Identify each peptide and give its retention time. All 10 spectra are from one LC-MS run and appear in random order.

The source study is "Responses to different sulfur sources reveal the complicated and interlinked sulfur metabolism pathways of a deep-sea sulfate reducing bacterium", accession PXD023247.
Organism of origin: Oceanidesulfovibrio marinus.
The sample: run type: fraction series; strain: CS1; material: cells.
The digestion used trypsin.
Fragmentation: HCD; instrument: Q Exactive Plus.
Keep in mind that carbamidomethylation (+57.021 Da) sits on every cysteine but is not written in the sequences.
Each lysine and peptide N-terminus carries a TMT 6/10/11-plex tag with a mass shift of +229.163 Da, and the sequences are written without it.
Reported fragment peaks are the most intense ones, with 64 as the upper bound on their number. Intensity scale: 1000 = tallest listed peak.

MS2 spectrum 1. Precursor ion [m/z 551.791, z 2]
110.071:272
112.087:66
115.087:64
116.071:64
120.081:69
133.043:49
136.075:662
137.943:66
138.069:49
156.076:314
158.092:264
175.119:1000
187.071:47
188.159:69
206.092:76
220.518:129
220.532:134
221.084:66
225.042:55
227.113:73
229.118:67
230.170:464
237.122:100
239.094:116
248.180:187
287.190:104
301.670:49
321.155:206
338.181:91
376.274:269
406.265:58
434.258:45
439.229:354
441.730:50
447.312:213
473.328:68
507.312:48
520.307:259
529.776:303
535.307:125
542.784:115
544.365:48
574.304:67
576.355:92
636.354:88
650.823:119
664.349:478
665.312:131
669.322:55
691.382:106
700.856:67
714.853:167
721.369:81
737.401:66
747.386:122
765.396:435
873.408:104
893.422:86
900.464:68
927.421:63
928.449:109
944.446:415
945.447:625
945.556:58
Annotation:
m/z 175.119: y1 +R
m/z 338.181: y2 +Y
m/z 439.229: y3 +T
m/z 669.322: y5 +TE
m/z 287.190: b1 +G
m/z 434.258: b2 +F
m/z 535.307: b3 +T
m/z 664.349: b4 +E
m/z 765.396: b5 +T
m/z 158.092: y1-NH3
m/z 321.155: y2-NH3
m/z 747.386: b5-H2O
m/z 406.265: a2
m/z 507.312: a3
m/z 636.354: a4
m/z 737.401: a5
m/z 542.784: precursor-H2O++
m/z 112.087: immonium R-NH3
m/z 120.081: immonium F
m/z 136.075: immonium Y
m/z 230.170: intact tag
Peptide candidates: {"GFTETYR": "99%"}
Likely interfering peptide: TSSCLDADEAK, charge 3, m/z 552.29; its peaks: y1 376.274, y2 447.312, y3 576.355, b4 665.312, y4 691.382, b6 893.422
Retention time: 19.5 min

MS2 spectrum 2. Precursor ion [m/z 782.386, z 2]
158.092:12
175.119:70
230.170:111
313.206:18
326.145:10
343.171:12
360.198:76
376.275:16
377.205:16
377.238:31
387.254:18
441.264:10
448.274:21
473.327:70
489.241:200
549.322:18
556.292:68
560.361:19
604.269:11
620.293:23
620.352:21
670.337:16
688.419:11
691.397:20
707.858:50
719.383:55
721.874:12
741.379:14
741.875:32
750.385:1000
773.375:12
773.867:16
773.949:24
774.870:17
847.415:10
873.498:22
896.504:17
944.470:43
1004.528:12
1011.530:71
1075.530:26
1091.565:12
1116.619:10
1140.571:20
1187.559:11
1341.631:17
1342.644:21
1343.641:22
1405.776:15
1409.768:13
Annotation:
m/z 175.119: y1 +R
m/z 360.198: y3 +GQ
m/z 489.241: y4 +E
m/z 604.269: y5 +D
m/z 944.470: y8 +NIL
m/z 1187.559: y10 +QD
m/z 377.205: b1 +M(ox)
m/z 620.293: b3 +QD
m/z 847.415: b5 +NI
m/z 1075.530: b7 +LD
m/z 158.092: y1-NH3
m/z 343.171: y3-NH3
m/z 441.264: b2-CH4SO
m/z 556.292: b3-CH4SO
m/z 670.337: b4-CH4SO
m/z 896.504: b6-CH4SO
m/z 1011.530: b7-CH4SO
m/z 1140.571: b8-CH4SO
m/z 750.385: precursor-CH4SO++
m/z 773.375: precursor-H2O++
m/z 773.867: precursor-NH3++
m/z 230.170: intact tag
Peptide candidates: {"M(ox)QDNILDEGQR": "99%"}
Retention time: 23.3 min

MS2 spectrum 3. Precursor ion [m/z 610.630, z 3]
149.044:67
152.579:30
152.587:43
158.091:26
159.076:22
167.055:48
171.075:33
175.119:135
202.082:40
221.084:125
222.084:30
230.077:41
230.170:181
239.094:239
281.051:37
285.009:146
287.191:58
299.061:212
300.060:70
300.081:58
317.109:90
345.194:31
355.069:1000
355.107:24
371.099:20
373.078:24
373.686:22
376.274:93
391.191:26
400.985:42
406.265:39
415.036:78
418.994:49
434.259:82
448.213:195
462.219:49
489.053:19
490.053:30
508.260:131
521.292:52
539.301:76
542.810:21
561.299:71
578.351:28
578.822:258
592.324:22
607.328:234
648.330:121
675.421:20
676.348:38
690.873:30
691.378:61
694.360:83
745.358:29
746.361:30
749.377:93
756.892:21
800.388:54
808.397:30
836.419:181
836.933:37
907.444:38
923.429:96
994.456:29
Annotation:
m/z 175.119: y1 +R
m/z 391.191: y3 +SE
m/z 448.213: y4 +G
m/z 561.299: y5 +L
m/z 648.330: y6 +S
m/z 749.377: y7 +T
m/z 907.444: y9 +AS
m/z 345.194: b1 +D
m/z 508.260: b2 +Y
m/z 607.328: b3 +V
m/z 694.360: b4 +S
m/z 808.397: b5 +N
m/z 923.429: b6 +D
m/z 994.456: b7 +A
m/z 158.091: y1-NH3
m/z 676.348: b4-H2O
m/z 317.109: SND internal
m/z 230.170: intact tag
Peptide candidates: {"DYVSNDASTSLGSER": "99%"}
Retention time: 20.7 min

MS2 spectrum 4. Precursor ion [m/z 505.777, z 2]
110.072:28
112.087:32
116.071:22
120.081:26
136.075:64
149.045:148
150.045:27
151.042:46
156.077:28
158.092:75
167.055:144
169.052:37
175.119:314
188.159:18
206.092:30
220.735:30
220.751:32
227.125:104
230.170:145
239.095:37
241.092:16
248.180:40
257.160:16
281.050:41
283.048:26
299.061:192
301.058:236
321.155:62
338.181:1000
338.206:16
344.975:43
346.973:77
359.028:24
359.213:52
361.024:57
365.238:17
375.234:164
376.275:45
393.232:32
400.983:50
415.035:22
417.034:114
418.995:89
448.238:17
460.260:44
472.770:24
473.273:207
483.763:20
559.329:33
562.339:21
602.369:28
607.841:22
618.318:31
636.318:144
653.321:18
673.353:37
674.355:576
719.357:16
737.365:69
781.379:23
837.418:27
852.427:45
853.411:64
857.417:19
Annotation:
m/z 175.119: y1 +R
m/z 375.234: y3 +TV
m/z 618.318: y6 +GAD
m/z 393.232: b1 +Y
m/z 636.318: b4 +GAD
m/z 737.365: b5 +T
m/z 158.092: y1-NH3
m/z 257.160: y2-NH3
m/z 719.357: b5-H2O
m/z 365.238: a1
m/z 112.087: immonium R-NH3
m/z 136.075: immonium Y
m/z 230.170: intact tag
Peptide candidates: {"YGADTVR": "95%"}
Retention time: 12.8 min

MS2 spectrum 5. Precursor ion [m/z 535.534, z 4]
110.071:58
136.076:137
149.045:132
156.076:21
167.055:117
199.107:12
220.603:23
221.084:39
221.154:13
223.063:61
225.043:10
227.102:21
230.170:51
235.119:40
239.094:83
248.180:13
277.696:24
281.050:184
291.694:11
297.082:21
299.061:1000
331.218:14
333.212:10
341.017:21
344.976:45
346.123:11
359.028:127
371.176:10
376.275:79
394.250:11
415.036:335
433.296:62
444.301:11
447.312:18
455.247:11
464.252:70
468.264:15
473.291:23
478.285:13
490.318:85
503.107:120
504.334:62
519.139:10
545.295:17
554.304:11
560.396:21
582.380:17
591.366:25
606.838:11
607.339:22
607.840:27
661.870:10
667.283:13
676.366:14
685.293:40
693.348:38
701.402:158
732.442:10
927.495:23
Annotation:
m/z 376.275: y1 +K
m/z 490.318: y2 +N
m/z 591.366: y3 +T
m/z 331.218: b1 +T
m/z 444.301: b2 +I
m/z 701.402: b5 +AAD
m/z 468.264: b7++ +PH
m/z 554.304: b9++ +TA
m/z 693.348: b11++ +YD
m/z 473.291: y2-NH3
m/z 545.295: b9-H2O++
m/z 110.071: immonium H
m/z 136.076: immonium Y
m/z 230.170: intact tag
Peptide candidates: {"TIAADPHTAYDYTNK": "99%"}
Retention time: 26.8 min

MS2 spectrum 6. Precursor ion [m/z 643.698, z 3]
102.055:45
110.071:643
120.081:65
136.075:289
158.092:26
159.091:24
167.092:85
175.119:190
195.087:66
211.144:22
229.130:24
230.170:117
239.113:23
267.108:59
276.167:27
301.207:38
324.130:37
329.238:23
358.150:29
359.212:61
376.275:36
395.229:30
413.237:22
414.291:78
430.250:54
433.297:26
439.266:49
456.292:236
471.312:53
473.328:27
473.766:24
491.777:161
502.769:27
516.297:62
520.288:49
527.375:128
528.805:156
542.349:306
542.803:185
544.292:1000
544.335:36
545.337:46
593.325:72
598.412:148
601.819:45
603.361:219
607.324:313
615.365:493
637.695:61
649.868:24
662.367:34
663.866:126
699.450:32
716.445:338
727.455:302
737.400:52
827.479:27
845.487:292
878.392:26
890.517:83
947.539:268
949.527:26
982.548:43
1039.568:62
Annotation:
m/z 175.119: y1 +R
m/z 456.292: y4 +PLA
m/z 603.361: y5 +F
m/z 716.445: y6 +L
m/z 845.487: y7 +E
m/z 982.548: y8 +H
m/z 491.777: y8++
m/z 1039.568: y9 +G
m/z 520.288: y9++
m/z 601.819: y10++ +Y
m/z 301.207: b1 +A
m/z 414.291: b2 +L
m/z 527.375: b3 +L
m/z 598.412: b4 +A
m/z 727.455: b5 +E
m/z 890.517: b6 +Y
m/z 947.539: b7 +G
m/z 542.803: b8++ +H
m/z 607.324: b9++ +E
m/z 663.866: b10++ +L
m/z 737.400: b11++ +F
m/z 158.092: y1-NH3
m/z 229.130: y2-NH3
m/z 439.266: y4-NH3
m/z 827.479: y7-H2O
m/z 637.695: precursor-H2O+++
m/z 167.092: GH-CO internal
m/z 195.087: GH internal
m/z 211.144: PL internal
m/z 239.113: HE-CO internal
m/z 267.108: HE internal
m/z 324.130: GHE internal
m/z 358.150: YGH internal
m/z 102.055: immonium E
m/z 110.071: immonium H
m/z 120.081: immonium F
m/z 136.075: immonium Y
m/z 230.170: intact tag
Peptide candidates: {"ALLAEYGHELFPLAR": "99%"}
Retention time: 51.9 min

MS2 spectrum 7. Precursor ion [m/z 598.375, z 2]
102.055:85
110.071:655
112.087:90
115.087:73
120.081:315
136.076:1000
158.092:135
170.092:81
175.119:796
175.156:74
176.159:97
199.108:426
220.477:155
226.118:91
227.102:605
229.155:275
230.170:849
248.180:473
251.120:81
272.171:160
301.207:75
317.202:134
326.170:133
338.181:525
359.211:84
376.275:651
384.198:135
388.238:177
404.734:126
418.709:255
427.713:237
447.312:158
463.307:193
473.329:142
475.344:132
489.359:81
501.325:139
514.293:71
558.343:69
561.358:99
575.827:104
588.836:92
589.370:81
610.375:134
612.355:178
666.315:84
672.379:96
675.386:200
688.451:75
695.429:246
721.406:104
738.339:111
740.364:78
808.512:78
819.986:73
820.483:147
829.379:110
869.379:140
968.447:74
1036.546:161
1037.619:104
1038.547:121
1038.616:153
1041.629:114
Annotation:
m/z 376.275: y1 +K
m/z 475.344: y2 +V
m/z 695.429: y4 +GY
m/z 808.512: y5 +I
m/z 317.202: b1 +S
m/z 388.238: b2 +A
m/z 501.325: b3 +I
m/z 558.343: b4 +G
m/z 721.406: b5 +Y
m/z 820.483: b6 +V
m/z 473.329: a3
m/z 589.370: precursor-H2O++
m/z 136.076: immonium Y
m/z 230.170: intact tag
Peptide candidates: {"SAIGYVK": "99%"}
Retention time: 28.5 min

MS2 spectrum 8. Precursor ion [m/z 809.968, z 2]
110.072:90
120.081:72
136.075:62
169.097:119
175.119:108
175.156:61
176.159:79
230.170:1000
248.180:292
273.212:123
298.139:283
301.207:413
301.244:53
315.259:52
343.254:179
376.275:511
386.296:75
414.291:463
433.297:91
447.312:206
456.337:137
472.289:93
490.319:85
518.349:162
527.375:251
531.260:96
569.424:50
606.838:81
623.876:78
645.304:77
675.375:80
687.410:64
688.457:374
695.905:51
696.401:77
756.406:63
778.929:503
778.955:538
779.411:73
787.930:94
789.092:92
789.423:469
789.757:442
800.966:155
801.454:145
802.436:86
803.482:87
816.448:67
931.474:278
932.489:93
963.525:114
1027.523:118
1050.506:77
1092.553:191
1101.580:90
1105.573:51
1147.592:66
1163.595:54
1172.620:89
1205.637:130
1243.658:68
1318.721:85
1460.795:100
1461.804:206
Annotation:
m/z 376.275: y1 +K
m/z 447.312: y2 +A
m/z 518.349: y3 +A
m/z 688.457: y5 +GL
m/z 803.482: y6 +D
m/z 1092.553: y8 +CE
m/z 1205.637: y9 +I
m/z 1318.721: y10 +I
m/z 301.207: b1 +A
m/z 414.291: b2 +I
m/z 527.375: b3 +I
m/z 687.410: b4 +C
m/z 816.448: b5 +E
m/z 931.474: b6 +D
m/z 1101.580: b8 +GL
m/z 1172.620: b9 +A
m/z 1243.658: b10 +A
m/z 273.212: a1
m/z 386.296: a2
m/z 800.966: precursor-H2O++
m/z 801.454: precursor-NH3++
m/z 230.170: intact tag
Peptide candidates: {"AIICEDGLAAK": "99%"}
Retention time: 36.3 min

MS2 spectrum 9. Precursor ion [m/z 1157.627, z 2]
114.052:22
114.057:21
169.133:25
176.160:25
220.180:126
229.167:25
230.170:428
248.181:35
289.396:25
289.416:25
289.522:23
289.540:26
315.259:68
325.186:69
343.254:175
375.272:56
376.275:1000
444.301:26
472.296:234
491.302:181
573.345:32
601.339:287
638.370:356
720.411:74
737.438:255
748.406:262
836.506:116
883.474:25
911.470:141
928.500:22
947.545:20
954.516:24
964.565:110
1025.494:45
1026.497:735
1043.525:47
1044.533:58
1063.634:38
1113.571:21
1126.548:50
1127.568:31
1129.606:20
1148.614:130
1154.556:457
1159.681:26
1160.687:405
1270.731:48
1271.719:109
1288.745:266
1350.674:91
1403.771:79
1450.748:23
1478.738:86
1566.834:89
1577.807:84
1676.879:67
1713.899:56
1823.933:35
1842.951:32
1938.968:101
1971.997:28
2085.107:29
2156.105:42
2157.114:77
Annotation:
m/z 376.275: y1 +K
m/z 491.302: y2 +D
m/z 638.370: y3 +F
m/z 737.438: y4 +V
m/z 836.506: y5 +V
m/z 964.565: y6 +Q
m/z 1063.634: y7 +V
m/z 1160.687: y8 +P
m/z 1288.745: y9 +Q
m/z 1403.771: y10 +D
m/z 1566.834: y11 +Y
m/z 1713.899: y12 +F
m/z 1842.951: y13 +E
m/z 1971.997: y14 +E
m/z 343.254: b1 +L
m/z 472.296: b2 +E
m/z 601.339: b3 +E
m/z 748.406: b4 +F
m/z 911.470: b5 +Y
m/z 1026.497: b6 +D
m/z 1154.556: b7 +Q
m/z 1350.674: b9 +PV
m/z 1478.738: b10 +Q
m/z 1577.807: b11 +V
m/z 1676.879: b12 +V
m/z 1823.933: b13 +F
m/z 1938.968: b14 +D
m/z 720.411: y4-NH3
m/z 947.545: y6-NH3
m/z 1270.731: y9-H2O
m/z 1271.719: y9-NH3
m/z 315.259: a1
m/z 444.301: a2
m/z 573.345: a3
m/z 883.474: a5
m/z 1450.748: a10
m/z 1148.614: precursor-H2O++
m/z 325.186: QPV internal
m/z 230.170: intact tag
Peptide candidates: {"LEEFYDQPVQVVFDK": "99%"}
Retention time: 54.7 min

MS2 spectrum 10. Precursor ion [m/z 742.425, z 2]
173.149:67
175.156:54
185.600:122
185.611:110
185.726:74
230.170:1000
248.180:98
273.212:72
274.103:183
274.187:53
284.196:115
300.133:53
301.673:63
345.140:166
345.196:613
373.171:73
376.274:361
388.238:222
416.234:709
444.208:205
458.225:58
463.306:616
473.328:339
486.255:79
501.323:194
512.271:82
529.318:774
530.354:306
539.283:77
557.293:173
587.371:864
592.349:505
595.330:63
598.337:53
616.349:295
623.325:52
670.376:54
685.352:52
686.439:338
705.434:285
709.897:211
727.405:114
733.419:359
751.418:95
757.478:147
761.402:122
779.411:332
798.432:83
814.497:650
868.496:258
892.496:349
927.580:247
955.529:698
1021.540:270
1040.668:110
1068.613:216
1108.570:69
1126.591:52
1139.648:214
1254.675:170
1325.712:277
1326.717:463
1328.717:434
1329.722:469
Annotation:
m/z 376.274: y1 +K
m/z 463.306: y2 +S
m/z 592.349: y3 +E
m/z 705.434: y4 +I
m/z 868.496: y5 +Y
m/z 955.529: y6 +S
m/z 1068.613: y7 +I
m/z 1139.648: y8 +A
m/z 345.196: b1 +D
m/z 416.234: b2 +A
m/z 529.318: b3 +I
m/z 616.349: b4 +S
m/z 779.411: b5 +Y
m/z 892.496: b6 +I
m/z 1021.540: b7 +E
m/z 1108.570: b8 +S
m/z 598.337: b4-H2O
m/z 761.402: b5-H2O
m/z 388.238: a2
m/z 501.323: a3
m/z 751.418: a5
m/z 733.419: precursor-H2O++
m/z 230.170: intact tag
Peptide candidates: {"DAISYIESK": "99%"}
Retention time: 36.9 min